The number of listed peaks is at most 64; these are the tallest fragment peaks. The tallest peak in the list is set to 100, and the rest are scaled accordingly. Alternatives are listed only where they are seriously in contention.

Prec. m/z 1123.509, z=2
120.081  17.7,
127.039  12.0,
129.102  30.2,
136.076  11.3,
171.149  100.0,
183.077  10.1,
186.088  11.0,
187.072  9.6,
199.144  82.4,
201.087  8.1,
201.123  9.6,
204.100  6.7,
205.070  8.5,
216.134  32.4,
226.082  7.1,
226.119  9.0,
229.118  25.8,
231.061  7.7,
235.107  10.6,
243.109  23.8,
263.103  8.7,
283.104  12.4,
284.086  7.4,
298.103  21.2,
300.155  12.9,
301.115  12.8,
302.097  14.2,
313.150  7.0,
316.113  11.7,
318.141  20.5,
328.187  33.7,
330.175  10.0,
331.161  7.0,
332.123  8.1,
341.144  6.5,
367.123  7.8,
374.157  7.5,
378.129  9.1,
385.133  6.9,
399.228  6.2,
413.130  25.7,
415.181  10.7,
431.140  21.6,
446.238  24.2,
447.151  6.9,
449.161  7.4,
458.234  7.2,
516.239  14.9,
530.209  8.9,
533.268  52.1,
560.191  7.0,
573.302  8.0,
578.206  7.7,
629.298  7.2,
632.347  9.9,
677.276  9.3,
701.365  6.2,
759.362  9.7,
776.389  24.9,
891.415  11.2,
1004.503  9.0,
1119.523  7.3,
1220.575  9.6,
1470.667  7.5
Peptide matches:
1. VVEADDFSYTDLDGSVSKNQG [99%]
PTMs: none
Chemical formula: C95H144N24O39
Calculated monoisotopic mass: 2245.0023 Da
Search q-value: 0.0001
Protein match: Phosphoglucomutase (AA0117_g12174, A0A177DAP4)
Measured neutral mass: 2245.003 Da
Interpreted peaks: y2 at 204.100 | y3 at 318.141 | y4 at 446.238 | y5 at 533.268 | y8 at 776.389 | y9 at 891.415 | y10 at 1004.503 | y11 at 1119.523 | y12 at 1220.575 | y14 at 1470.667 | b2 at 199.144 | b3 at 328.187 | b4 at 399.228 | y2-H2O at 186.088 | y2-NH3 at 187.072 | y3-NH3 at 301.115 | y5-NH3 at 516.239 | y7-H2O at 701.365 | y8-NH3 at 759.362 | a2 at 171.149 | int EA-H2O at 183.077 | int EA at 201.087 | int VE-CO at 201.123 | int SK at 216.134 | int VE at 229.118 | int DD at 231.061 | int FS at 235.107 | int NQ at 243.109 | int DF at 263.103 | int EAD-H2O at 298.103 | int VEA at 300.155 | int ADD at 302.097 | int EAD at 316.113 | int SKN at 330.175 | int GSVS at 331.161 | int DDF at 378.129 | int VEAD at 415.181 | int EADD at 431.140 | int SKNQ at 458.234 | imm. F at 120.081 | imm. Y at 136.076

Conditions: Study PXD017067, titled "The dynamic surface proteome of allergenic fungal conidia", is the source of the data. Sample conditions: organism: Alternaria alternata; material: resting conidia. For digestion, trypsin was used. Spectrometer: Q Exactive.